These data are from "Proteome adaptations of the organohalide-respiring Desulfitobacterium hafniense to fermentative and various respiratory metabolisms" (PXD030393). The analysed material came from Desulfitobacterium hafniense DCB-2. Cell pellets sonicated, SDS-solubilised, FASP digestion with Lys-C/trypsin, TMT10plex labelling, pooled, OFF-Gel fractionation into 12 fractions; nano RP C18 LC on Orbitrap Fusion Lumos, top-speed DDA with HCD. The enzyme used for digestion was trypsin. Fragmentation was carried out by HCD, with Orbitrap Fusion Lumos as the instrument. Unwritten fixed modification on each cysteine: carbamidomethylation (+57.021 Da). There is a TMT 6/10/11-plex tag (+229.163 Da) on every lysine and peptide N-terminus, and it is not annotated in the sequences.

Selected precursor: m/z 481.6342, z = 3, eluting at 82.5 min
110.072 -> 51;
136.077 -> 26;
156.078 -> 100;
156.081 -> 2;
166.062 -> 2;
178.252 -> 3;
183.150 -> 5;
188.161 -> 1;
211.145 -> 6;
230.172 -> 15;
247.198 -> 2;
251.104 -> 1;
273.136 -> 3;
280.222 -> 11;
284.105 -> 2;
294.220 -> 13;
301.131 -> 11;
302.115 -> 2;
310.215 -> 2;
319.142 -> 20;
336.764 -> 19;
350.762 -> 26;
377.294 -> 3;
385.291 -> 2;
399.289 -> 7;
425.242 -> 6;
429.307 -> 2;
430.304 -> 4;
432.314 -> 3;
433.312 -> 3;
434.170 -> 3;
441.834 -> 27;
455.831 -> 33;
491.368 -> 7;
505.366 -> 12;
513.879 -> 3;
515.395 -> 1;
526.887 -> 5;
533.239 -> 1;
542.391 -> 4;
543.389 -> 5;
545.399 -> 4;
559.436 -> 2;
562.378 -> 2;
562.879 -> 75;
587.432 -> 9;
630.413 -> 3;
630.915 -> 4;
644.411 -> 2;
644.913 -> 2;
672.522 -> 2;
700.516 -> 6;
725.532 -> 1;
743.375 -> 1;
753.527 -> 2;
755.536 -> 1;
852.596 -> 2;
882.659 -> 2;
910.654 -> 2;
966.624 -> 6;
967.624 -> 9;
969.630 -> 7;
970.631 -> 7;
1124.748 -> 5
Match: KLPLVDYH
Assignment confidence: high, 99%
PTMs: only the fixed ones
Theoretical neutral mass: 1441.8699 Da
Mass error: +7.5 ppm
Bond coverage: 7 of 7
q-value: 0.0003
Protein: FAD:protein FMN transferase (Dhaf_1504, B8FP31)
Residues: 157-164
Taxon: Desulfitobacterium hafniense
Precursor neutral mass: 1441.881 Da
Specificity: one end was not made by the enzyme
Order taken from the database: none
Assigned peaks:
mz,ion
110.07,immonium H
136.08,immonium Y
156.08,y1
183.15,int(LP-CO)
211.15,int(LP)
230.17,cleaved tag
294.22,b1²⁺
301.13,y2-H2O
310.22,int(PLV)
319.14,y2
350.76,b2²⁺
399.29,b3²⁺
425.24,int(PLVD)
434.17,y3
455.83,b4²⁺
505.37,b5²⁺
533.24,y4
559.44,a1
562.88,b6²⁺
587.43,b1
644.41,b7²⁺
644.91,b7²⁺ M+1
672.52,a2
700.52,b2
743.38,y6
882.66,a4
910.65,b4
1124.75,b6